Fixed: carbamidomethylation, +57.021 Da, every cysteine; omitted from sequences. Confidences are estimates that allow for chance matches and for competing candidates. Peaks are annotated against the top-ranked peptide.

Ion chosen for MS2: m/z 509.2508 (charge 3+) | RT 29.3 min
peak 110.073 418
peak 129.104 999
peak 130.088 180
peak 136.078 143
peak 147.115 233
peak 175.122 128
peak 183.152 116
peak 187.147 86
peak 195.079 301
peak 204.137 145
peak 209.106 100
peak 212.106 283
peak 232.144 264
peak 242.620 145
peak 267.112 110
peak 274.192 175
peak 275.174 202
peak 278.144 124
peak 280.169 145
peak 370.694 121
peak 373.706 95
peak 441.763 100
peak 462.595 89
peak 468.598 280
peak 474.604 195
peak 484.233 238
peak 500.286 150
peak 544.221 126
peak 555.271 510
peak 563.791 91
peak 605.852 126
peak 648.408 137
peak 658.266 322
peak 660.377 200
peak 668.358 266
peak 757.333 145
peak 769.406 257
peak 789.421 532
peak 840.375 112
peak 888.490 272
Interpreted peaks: y1 at 175.122; y2 at 232.144; y4 at 484.233; y4 2+ at 242.620; y5 at 555.271; y6 at 668.358; y7 at 769.406; b2 at 267.112; b4 at 544.221; b5 at 658.266; b6 at 757.333; b7-H2O at 840.375; immonium H at 110.073; immonium Y at 136.078
Best match: HENYNVTIAHDGR (prob. 0.99)
PTMs: none
Chemical formula: C64H96N22O22
Matched intensity: 37%
Backbone bonds with an ion: 9 of 12
Protein: DNA-binding response regulator (ykoG, A0A1D2KQA7)
Measured neutral mass: 1524.731 Da
Order not shown by the fragments: H1-E2, N3-Y4, H10-D11

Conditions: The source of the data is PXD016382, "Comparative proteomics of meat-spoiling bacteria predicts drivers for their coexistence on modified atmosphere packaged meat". Cleaved with trypsin. Instrument: Q Exactive HF-X (fragmentation by HCD).